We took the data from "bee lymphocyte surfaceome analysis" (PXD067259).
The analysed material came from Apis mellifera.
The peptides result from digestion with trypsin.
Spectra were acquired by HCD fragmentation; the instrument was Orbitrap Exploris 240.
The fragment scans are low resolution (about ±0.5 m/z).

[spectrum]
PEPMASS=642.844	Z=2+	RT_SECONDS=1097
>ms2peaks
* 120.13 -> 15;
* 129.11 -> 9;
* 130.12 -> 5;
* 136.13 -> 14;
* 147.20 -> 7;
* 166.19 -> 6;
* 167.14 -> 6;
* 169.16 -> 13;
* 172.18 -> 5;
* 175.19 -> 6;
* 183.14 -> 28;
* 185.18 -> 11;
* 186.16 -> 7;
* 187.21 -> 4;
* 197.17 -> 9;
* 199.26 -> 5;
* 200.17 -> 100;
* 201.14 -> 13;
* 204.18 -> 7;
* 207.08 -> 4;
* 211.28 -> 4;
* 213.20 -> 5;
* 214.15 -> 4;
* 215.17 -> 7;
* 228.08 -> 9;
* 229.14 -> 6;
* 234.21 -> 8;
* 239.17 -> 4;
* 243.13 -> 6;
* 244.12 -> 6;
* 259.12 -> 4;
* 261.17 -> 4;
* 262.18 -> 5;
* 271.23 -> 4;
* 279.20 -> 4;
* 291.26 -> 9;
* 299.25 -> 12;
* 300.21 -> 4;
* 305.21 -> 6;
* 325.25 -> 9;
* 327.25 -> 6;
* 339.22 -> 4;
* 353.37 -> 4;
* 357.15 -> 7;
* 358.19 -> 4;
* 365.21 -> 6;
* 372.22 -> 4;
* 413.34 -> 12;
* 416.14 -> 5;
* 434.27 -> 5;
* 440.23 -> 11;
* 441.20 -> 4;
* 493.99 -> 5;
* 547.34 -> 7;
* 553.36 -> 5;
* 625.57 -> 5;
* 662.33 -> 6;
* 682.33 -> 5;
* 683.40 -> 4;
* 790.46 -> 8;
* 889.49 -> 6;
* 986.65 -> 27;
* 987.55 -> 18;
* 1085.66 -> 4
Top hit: AQVPVQDLETGK, 0.99
Mods: none; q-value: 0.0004; Precursor neutral mass: 1283.673 Da; Termini: one end was not made by the enzyme; Stretches of unproven order: A1-Q2
Interpreted peaks: 147.20 -> y1 +K, 204.18 -> y2 +G, 305.21 -> y3 +T, 434.27 -> y4 +E, 547.34 -> y5 +L, 662.33 -> y6 +D, 790.46 -> y7 +Q, 889.49 -> y8 +V, 986.65 -> y9 +P, 1085.66 -> y10 +V, 200.17 -> b2 +AQ, 299.25 -> b3 +V, 129.11 -> y1-H2O, 183.14 -> b2-NH3, 172.18 -> a2, 271.23 -> a3, 987.55 -> y9 iso1